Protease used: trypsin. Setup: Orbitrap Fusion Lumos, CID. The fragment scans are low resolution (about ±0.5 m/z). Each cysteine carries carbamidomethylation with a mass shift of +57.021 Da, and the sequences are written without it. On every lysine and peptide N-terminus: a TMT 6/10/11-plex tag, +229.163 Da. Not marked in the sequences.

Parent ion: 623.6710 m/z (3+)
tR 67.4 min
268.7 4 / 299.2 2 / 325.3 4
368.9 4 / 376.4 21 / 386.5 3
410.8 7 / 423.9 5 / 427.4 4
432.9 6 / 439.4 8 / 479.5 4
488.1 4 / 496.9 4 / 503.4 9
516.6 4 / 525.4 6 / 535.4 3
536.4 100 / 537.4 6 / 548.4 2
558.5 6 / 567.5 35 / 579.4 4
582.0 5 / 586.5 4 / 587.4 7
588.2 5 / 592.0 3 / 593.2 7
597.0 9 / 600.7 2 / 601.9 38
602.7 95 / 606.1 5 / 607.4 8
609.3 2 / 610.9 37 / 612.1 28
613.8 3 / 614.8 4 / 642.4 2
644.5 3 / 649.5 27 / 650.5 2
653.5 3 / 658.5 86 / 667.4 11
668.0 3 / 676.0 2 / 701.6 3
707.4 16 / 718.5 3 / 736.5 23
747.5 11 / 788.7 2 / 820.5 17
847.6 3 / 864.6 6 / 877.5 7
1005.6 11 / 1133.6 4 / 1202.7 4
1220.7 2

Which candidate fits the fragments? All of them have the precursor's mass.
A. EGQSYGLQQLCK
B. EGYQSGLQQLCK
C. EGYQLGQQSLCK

C, namely EGYQLGQQSLCK. Matches among the b and y ions: 6 for A, 9 for B and 19 for C.

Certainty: almost certain
Interpreted peaks:
ion	m/z
y2++	268.7
y3++	325.3
y1	376.4
b6++	439.4
y6++	496.9
b7++	503.4
y7++	525.4
y2	536.4
y2 iso1	537.4
b8++	567.5
b3	579.4
y8++	582.0
b9-H2O++	601.9
b9++	610.9
y3	649.5
y3 iso1	650.5
b10-H2O++	658.5
b10++	667.4
b4	707.4
y4	736.5
b5	820.5
y5	864.6
b6	877.5
b7	1005.6
b8	1133.6
b9-H2O	1202.7
b9	1220.7